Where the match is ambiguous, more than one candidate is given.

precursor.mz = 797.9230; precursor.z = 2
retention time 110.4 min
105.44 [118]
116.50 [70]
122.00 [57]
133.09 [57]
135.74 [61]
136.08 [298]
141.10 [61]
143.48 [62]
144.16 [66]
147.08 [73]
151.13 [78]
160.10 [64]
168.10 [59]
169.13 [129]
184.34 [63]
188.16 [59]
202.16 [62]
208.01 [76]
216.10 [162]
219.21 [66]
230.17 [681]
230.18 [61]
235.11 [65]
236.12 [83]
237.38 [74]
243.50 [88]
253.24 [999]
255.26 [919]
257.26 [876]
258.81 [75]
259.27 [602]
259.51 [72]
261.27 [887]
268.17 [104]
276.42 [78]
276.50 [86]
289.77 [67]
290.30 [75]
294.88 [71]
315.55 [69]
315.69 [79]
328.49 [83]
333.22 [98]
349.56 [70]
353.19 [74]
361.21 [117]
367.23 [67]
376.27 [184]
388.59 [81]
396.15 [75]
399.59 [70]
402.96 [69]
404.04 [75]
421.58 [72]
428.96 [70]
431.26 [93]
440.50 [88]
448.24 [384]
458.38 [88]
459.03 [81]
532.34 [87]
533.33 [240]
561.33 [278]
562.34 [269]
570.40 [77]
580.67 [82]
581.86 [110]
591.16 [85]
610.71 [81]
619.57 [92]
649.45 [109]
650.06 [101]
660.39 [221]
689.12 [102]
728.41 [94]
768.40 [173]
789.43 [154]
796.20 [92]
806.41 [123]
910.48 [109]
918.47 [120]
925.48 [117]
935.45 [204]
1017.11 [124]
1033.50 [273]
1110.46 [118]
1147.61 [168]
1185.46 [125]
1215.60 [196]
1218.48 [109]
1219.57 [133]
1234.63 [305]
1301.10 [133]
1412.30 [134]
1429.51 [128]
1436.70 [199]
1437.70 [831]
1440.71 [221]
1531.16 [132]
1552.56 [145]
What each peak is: 230.17 (tag ion) | 333.22 (a1) | 361.21 (b1) | 376.27 (y1) | 448.24 (b2) | 533.33 (a3) | 561.33 (b3) | 562.34 (y3) | 660.39 (b4) | 789.43 (b5) | 806.41 (y5) | 918.47 (b6) | 935.45 (y6) | 1033.50 (b7) | 1147.61 (y8) | 1219.57 (b9) | 1234.63 (y9)
Top candidate: [TMT6plex]-MSLVEEDGEK[TMT6plex], probability 99%
Elemental formula: C62[13C]8H117N13[15N]2O24S; Mass error: -0.7 ppm; Bonds covered: 8 of 9; Species: Mytilus galloprovincialis; Observed mass: 1593.831 Da; Residues whose order the peaks leave open: G8-E9

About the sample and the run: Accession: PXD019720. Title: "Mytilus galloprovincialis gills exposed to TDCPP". Sample species: Mytilus galloprovincialis. The sample: run type: fraction series; material: gills; mixed conditions: control, solvent control (acetone) and TDCPP 10 µg/L at 7 and 28 days; extract: high pH reversed-phase peptide fraction; fraction: fraction 2. The proteins underwent trypsin digestion. The peptides were measured on LTQ Orbitrap Elite.